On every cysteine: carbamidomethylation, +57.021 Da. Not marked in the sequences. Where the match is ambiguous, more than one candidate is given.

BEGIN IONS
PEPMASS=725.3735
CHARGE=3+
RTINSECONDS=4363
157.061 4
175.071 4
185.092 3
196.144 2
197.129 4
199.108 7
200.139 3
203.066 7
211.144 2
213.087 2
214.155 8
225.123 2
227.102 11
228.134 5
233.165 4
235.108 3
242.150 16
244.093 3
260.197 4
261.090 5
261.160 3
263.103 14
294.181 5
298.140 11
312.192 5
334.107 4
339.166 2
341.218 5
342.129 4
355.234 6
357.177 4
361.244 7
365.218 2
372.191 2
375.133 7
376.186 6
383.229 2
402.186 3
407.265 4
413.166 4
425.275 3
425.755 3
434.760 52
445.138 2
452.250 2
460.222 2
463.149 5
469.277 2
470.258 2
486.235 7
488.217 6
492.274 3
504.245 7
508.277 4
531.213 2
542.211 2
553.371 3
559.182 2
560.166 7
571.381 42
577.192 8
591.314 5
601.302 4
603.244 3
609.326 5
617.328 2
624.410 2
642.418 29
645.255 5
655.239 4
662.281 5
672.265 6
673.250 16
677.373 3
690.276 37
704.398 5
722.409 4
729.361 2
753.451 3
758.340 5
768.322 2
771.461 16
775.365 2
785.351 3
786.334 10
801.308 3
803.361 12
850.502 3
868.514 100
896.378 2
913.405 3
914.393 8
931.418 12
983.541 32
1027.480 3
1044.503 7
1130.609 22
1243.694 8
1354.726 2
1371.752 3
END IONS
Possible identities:
* SDMENLIQIFDPEAPLTIK: very high
Modified residues: none | Formula: C97H156N22O32S | Theoretical neutral mass: 2173.0977 Da | Precursor mass error: +0.5 ppm | Backbone bonds with an ion: 15 of 18 | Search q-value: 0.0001 | Precursor neutral mass: 2173.099 Da
Ion assignments: a2 (175.071); DP-CO internal (185.092); PE-CO internal (199.108); NL-CO internal (200.139); b2 (203.066); PL internal (211.144); DP internal (213.087); IQ-CO internal (214.155); PE internal (227.102); NL internal (228.134); IF-CO internal (233.165); FD-CO internal (235.108); IQ internal (242.150); EN internal (244.093); y2 (260.197); ME internal (261.090); IF internal (261.160); FD internal (263.103); PLT-H2O internal (294.181); PEA internal (298.140); PLT internal (312.192); b3 (334.107); ENL-H2O internal (339.166); NLI internal (341.218); DPE internal (342.129); LIQ internal (355.234); ENL internal (357.177); y3 (361.244); MEN internal (375.133); IFD internal (376.186); APLT internal (383.229); DPEA internal (413.166); PLTI internal (425.275); y8-H2O 2+ (425.755); y8 2+ (434.760); b4-H2O (445.138); b4 (463.149); NLIQ internal (469.277); ENLI internal (470.258); MENL internal (488.217); y9 2+ (492.274); QIFD internal (504.245); PEAPL internal (508.277); y5-H2O (553.371); b5-H2O (559.182); b5-NH3 (560.166); y5 (571.381); b5 (577.192); PEAPLT internal (609.326); y6-H2O (624.410); y6 (642.418); a6 (662.281); b6-H2O (672.265); b6-NH3 (673.250); y12-H2O 2+ (677.373); b6 (690.276); y7-H2O (753.451); y7 (771.461); a7 (775.365); b7-H2O (785.351); b7-NH3 (786.334); b7 (803.361); y8-H2O (850.502); y8 (868.514); b8-H2O (913.405); b8-NH3 (914.393); b8 (931.418); y9 (983.541); b9-NH3 (1027.480); b9 (1044.503); y10 (1130.609); y11 (1243.694); y12-NH3 (1354.726); y12 (1371.752)

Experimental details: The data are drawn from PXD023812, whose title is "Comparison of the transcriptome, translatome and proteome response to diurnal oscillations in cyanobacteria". Species sampled: Synechocystis sp. PCC 6803 substr. GT-I. The study asks why oscillating transcription under day-night cycles does not translate into oscillating protein levels in cyanobacteria. Synechocystis sp. PCC 6803 was grown in a turbidostat photobioreactor under an artificial sinusoidal day-night light regime and sampled at five diurnal time points in duplicate. The runs are the shotgun proteomics layer of a transcriptome, translatome and proteome comparison. Conditions of this sample: strain: PCC 6803 substrain GT-I; material: cells; medium: BG-11; setting: turbidostat photobioreactor, artificial day-night light regime, 7% CO2. Digest: trypsin. The fragmentation method was HCD, and the measurements were made on Q Exactive HF.